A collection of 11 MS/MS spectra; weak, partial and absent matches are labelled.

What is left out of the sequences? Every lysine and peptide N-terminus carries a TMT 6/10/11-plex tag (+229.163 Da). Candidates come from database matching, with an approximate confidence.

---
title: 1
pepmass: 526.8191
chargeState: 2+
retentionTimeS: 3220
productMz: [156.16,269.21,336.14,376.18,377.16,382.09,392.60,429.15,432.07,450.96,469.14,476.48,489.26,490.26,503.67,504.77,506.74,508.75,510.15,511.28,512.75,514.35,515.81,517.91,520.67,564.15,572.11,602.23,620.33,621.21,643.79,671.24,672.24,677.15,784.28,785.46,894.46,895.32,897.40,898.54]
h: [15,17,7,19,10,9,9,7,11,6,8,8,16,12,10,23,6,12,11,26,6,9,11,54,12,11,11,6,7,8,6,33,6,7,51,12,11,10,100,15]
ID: DQVVILH
Conf.: good
Elemental formula: C45[13C]4H82N11[15N]O13 | Taxon: Homo sapiens
What each peak is: y1 = 156.16, y2 = 269.21, y3 = 382.09, precursor-H2O++ = 517.91, b3 = 572.11, b4 = 671.24, b4 isotope = 672.24, b5 = 784.28, b5 isotope = 785.46, b6 = 897.40, b6 isotope = 898.54

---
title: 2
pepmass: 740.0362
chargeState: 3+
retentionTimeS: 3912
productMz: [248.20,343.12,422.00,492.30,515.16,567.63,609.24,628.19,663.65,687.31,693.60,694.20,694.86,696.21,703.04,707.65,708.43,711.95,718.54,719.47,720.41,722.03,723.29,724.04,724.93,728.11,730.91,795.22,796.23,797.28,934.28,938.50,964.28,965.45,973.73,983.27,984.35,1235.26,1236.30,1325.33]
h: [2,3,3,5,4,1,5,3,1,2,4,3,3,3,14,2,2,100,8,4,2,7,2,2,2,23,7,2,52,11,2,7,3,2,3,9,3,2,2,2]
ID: EPGDPAPPGSTPTNGDGVAPR
Conf.: good
Elemental formula: C91[13C]4H149N26[15N]O34 | Taxon: Homo sapiens
What each peak is: y3 = 343.12, y10++ = 492.30, b11-H2O++ = 609.24, b4 = 628.19, y15-H2O++ = 703.04, y15++ = 711.95, b6 or y17++ = 796.23, b18++ = 938.50, b19++ = 973.73, y10 = 983.27, y10 isotope = 984.35

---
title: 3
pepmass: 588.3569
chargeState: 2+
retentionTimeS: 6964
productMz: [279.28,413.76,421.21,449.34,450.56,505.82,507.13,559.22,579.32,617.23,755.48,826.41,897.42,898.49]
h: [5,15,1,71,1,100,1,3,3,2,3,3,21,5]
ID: MVVPVAALF
Conf.: good
Elemental formula: C54[13C]4H95N10[15N]O12S | Taxon: Homo sapiens
What each peak is: y2 = 279.28, y4 = 421.21, b3 = 559.22, precursor-H2O++ = 579.32, y6 = 617.23, b5 = 755.48, b6 = 826.41, b7 = 897.42, b7 isotope = 898.49

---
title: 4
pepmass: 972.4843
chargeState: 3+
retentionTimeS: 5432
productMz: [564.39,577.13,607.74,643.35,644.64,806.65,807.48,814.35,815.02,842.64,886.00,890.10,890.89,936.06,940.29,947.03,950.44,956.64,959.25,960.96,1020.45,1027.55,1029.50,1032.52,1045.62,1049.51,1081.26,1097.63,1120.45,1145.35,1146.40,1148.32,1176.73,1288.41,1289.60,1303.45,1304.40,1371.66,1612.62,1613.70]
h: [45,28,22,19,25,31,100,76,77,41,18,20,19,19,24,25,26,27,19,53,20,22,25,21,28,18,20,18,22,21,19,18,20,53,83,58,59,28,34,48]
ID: YPSPPMGSVSAPNLPTAEDNLE(-h2o)YVR
Conf.: speculative
Lower-ranked matches: YPSPPMGSVSAPNLPT(-h2o)AEDNLEYVR - speculative; YPSPPMGSVSAPNLPTAED(-h2o)NLEYVR - speculative
What each peak is for the leading candidate: b3 = 577.13, y11++ = 644.64, y14++ = 806.65, b14++ = 814.35, y15++ = 842.64, y16++ = 886.00, y7 = 890.10, b7 = 959.25, b9 = 1145.35, b9 isotope = 1146.40, y11 = 1288.41, b11 = 1303.45, b11 isotope = 1304.40, b24++ = 1371.66, y14 = 1612.62

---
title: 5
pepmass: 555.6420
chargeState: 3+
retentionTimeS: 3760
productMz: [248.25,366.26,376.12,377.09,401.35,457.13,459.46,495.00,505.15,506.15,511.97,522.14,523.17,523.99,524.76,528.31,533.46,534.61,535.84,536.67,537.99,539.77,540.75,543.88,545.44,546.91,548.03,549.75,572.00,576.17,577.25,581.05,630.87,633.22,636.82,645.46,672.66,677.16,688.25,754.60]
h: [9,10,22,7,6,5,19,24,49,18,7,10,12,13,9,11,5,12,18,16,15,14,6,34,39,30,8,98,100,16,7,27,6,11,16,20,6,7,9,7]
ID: TTEAVDAATAEK
Conf.: fair
What each peak is: y1 = 376.12, y1 isotope = 377.09, y6-H2O++ = 401.35, b8++ = 495.00, y2 = 505.15, y2 isotope = 506.15, y9-H2O++ = 543.88, b9++ = 545.44, precursor-H2O+++ = 549.75, b10-H2O++ = 572.00, y3 = 576.17, y3 isotope = 577.25, b10++ = 581.05, b11++ = 645.46, y4 = 677.16

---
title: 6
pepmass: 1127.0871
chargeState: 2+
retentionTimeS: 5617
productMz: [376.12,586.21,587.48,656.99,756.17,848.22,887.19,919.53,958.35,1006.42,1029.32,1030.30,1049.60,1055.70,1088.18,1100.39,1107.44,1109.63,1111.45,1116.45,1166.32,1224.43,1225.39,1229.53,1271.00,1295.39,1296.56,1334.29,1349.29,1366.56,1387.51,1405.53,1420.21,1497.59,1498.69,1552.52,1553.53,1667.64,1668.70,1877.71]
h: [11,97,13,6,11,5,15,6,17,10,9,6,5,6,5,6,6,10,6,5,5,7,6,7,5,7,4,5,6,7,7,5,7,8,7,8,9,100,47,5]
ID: Q(-nh3)STQVMAASMSAFDPLK
Conf.: speculative
Lower-ranked matches: QSTQ(-nh3)VMAASMSAFDPLK - speculative
What each peak is for the leading candidate: y1 = 376.12, y3 = 586.21, b5 = 756.17, y5 = 848.22, b6 = 887.19, y6 = 919.53, b7 = 958.35, y7 = 1006.42, b8 = 1029.32, b8 isotope = 1030.30, b9 = 1116.45, y9 = 1224.43, y9 isotope = 1225.39, b10-H2O = 1229.53, y10 = 1295.39, y10 isotope = 1296.56, y11 = 1366.56, b12-H2O = 1387.51, b12 = 1405.53, y12 = 1497.59, y12 isotope = 1498.69, b13 = 1552.52, b13 isotope = 1553.53, b14 = 1667.64, b14 isotope = 1668.70, b16 = 1877.71

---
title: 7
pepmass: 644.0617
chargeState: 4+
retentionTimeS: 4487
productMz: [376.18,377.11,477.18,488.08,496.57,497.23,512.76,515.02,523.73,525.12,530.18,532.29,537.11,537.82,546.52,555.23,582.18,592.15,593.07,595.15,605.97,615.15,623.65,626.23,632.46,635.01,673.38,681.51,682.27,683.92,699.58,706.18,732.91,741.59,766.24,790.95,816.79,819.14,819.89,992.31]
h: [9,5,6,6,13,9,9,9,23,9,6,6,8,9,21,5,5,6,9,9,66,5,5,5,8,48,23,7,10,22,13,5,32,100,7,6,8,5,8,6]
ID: QYANDN(-nh3)GVDGVWTYDDATK
Conf.: speculative
Lower-ranked matches: QYAN(-nh3)DNGVDGVWTYDDATK - speculative
What each peak is for the leading candidate: y1 = 376.18, y2 = 477.18, b8++ = 537.82, b3 = 592.15, b9++ = 595.15, b11++ = 673.38, y10-H2O++ = 683.92, b4 = 706.18, y11-H2O++ = 741.59, y12-H2O++ = 790.95, b13++ = 816.79

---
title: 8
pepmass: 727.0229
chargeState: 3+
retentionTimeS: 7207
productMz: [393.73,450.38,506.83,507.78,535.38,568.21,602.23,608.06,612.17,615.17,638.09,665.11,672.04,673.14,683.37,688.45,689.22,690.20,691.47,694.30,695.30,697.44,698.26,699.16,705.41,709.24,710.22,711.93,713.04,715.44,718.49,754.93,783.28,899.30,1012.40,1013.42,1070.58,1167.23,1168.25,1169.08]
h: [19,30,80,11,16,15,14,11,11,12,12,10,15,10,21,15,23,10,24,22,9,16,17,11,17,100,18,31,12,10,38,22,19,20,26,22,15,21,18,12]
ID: M(ox)GSPAPLLPGDLLGGGSDS(ph)I
Conf.: tentative
Lower-ranked matches: M(ox)GSPAPLLPGDLLGGGS(ph)DSI - speculative
What each peak is for the leading candidate: b7++ = 450.38, b8++ = 506.83, y6 = 615.17, y7 = 672.04, b5 = 689.22, b5 isotope = 690.20, precursor-H3PO4+++ = 694.30, b12++ = 698.26, b14++ = 783.28, b7 = 899.30, b8 = 1012.40, b8 isotope = 1013.42, y12 = 1167.23, y12 isotope = 1168.25

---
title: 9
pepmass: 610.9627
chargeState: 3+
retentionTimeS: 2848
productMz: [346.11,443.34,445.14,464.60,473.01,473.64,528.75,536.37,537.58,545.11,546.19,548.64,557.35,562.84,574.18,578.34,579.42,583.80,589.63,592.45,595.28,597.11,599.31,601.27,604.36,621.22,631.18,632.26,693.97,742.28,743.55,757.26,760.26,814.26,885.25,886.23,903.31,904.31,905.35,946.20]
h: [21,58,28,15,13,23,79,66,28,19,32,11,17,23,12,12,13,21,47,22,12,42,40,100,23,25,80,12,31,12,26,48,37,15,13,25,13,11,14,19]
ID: no reliable match

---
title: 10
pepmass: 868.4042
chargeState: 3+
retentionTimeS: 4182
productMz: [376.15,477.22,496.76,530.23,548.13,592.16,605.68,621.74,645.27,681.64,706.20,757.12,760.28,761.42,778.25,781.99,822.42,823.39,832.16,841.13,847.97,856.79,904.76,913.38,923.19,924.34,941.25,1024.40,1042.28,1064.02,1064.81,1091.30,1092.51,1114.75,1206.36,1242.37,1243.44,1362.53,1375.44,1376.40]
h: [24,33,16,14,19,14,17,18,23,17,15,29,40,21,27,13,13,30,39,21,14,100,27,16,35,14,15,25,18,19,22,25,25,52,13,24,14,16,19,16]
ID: no peptide assigned

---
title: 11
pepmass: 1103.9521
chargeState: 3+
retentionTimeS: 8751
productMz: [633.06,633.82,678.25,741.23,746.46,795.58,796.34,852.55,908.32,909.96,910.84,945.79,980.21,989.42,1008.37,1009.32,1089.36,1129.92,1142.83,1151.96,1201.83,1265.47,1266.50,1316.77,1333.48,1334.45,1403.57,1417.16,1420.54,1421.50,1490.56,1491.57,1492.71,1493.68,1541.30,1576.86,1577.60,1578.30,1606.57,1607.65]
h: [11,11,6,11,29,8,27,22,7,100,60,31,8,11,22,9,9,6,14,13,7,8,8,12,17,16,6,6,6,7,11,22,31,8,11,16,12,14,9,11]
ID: TFTVTEKPEVID(-h2o)ASELTPAVTTYK
Conf.: tentative
Lower-ranked matches: TFTVTEKPEVIDASE(-h2o)LTPAVTTYK - speculative; TFTVTEKPEVIDAS(-h2o)ELTPAVTTYK - speculative; TFTVTEKPEVIDASELT(-h2o)PAVTTYK - speculative
Taxon: Streptococcus sp.
What each peak is for the leading candidate: b4 = 678.25, y4 = 741.23, b9++ or y12-H2O++ = 746.46, b10++ = 796.34, b11++ = 852.55, b6 = 908.32, y15++ = 909.96, b14++ = 980.21, y7 = 1008.37, y7 isotope = 1009.32, b17++ = 1151.96, y18++ = 1201.83, b7 = 1265.47, b7 isotope = 1266.50, y20++ = 1316.77, y10-H2O = 1333.48, y10-H2O isotope = 1334.45, y22++ = 1417.16, y11-H2O = 1420.54, y11-NH3 = 1421.50, y23++ = 1490.56, b9 = 1491.57, y12-NH3 = 1492.71, y12-NH3 isotope = 1493.68, y13 = 1606.57, y13 isotope = 1607.65

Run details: Sample origin: Homo sapiens. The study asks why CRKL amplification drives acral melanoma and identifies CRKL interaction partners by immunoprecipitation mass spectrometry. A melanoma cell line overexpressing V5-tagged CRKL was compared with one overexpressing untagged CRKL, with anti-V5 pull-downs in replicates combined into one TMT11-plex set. The sample: strain: WM3918; material: melanoma cells; genotype: CRKL overexpression; extract: anti-V5 immunoprecipitation; multiplexed groups: V5-tagged CRKL bait (6 replicates) and untagged CRKL control (5 replicates). Protein digestion was performed with trypsin. Run on Orbitrap Fusion Lumos, fragmented with CID. Fragment m/z values are accurate only to about 0.5.